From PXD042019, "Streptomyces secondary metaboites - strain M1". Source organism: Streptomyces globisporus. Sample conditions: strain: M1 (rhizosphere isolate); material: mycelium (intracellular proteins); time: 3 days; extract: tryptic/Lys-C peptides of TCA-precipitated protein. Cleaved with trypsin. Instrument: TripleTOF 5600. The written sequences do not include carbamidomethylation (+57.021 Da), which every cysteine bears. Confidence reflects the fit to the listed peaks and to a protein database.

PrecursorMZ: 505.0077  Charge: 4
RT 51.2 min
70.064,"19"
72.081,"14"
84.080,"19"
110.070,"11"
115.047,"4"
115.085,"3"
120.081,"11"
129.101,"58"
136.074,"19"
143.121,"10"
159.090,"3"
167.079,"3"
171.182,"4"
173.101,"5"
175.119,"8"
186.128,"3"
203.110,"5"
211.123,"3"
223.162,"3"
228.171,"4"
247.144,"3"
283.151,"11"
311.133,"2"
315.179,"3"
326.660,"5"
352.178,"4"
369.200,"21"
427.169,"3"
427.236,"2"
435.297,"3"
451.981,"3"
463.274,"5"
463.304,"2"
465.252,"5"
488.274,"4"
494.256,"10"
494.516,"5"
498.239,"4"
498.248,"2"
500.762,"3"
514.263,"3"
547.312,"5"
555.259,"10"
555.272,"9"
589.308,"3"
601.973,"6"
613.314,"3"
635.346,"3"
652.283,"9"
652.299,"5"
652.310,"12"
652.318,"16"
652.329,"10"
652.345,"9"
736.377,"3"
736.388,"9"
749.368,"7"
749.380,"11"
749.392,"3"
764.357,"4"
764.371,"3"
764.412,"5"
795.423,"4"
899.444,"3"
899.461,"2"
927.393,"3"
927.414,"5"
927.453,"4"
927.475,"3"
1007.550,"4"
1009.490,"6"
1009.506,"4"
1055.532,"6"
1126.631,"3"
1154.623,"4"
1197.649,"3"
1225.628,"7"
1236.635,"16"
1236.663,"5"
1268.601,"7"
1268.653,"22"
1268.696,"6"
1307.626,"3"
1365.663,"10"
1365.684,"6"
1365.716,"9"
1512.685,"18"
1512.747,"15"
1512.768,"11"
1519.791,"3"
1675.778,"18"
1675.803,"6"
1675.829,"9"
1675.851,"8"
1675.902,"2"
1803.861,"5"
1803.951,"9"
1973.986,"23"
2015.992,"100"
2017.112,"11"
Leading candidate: [Carbamyl]-AVKYFEARPYPPGEHGR (fairly high)
Mods: carbamylation on the N-terminus
Calculated monoisotopic mass: 2015.9966 Da
Matched intensity: 33%
Bonds covered: 12 of 16
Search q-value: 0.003
Measured neutral mass: 2016.002 Da
Order taken from the database: A1-V2, A7-R8, P9-Y10, H15-G16
Peak assignments: 1268.653 (b10), 369.200 (y3), 84.080 (Imm-K-NH3), 136.074 (Imm-Y), 70.064 (Imm-P), 652.318 (y6), 1236.635 (y11), 1512.747 (y13), 72.081 (Imm-V), 120.081 (Imm-F), 110.070 (Imm-H), 555.259 (y5), 1365.663 (y12), 652.345 (b5), 175.119 (y1), 749.368 (y7), 601.973 (y15+++), 1365.684 (b11), 1009.490 (y9), 1675.803 (y14), 1803.861 (y15), 326.660 (y6++), 498.239 (y4), 764.357 (b6-NH3), 352.178 (y3-NH3), 1519.791 (b13)